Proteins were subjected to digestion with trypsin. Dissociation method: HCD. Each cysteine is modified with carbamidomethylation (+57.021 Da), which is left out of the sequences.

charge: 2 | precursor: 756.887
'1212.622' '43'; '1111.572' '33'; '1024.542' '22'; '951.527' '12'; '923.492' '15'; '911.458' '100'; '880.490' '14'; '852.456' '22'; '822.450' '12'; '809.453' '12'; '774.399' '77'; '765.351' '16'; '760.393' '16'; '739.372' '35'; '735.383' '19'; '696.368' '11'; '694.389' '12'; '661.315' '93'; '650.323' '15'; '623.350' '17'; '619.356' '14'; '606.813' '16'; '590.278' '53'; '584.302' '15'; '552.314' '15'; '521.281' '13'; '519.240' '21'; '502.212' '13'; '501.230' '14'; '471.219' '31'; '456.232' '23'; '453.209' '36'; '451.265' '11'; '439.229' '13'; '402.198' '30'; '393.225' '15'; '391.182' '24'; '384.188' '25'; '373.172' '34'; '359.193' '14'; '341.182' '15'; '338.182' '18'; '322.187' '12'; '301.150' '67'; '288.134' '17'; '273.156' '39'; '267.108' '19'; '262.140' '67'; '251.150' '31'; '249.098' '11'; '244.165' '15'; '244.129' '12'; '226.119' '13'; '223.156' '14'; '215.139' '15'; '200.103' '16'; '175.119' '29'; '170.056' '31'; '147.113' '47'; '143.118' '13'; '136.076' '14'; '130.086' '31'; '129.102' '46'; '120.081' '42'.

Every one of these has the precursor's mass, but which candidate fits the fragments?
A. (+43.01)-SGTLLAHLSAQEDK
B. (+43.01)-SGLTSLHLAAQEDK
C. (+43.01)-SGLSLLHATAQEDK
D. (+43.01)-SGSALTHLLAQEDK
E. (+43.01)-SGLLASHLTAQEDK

Best fit: B

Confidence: confident
Peak identities: 911.458 y8, 661.315 y6, 774.399 y7, 262.140 y2, 301.150 b3, 590.278 y5, 147.113 y1, 129.102 y1-H2O, 1212.622 y11, 273.156 a3, 739.372 b7, 373.172 y3-H2O, 1111.572 y10, 130.086 y1-NH3, 471.219 b5-H2O, 170.056 b2-H2O, 251.150 internal-LH, 402.198 b4, 384.188 b4-H2O, 391.182 y3, 456.232 y8++, 852.456 b8, 1024.542 y9, 519.240 y4, 338.182 internal-SLH, 606.813 y11++, 200.103 internal-AQ, 923.492 b9, 584.302 b6-H2O, 393.225 internal-HLAA, 215.139 internal-LT, 359.193 internal-GLTS, 223.156 internal-LH-CO, 501.230 y4-H2O, 502.212 y4-NH3, 439.229 internal-TSLH, 322.187 internal-HLA, 244.129 y2-H2O, 451.265 internal-SLHL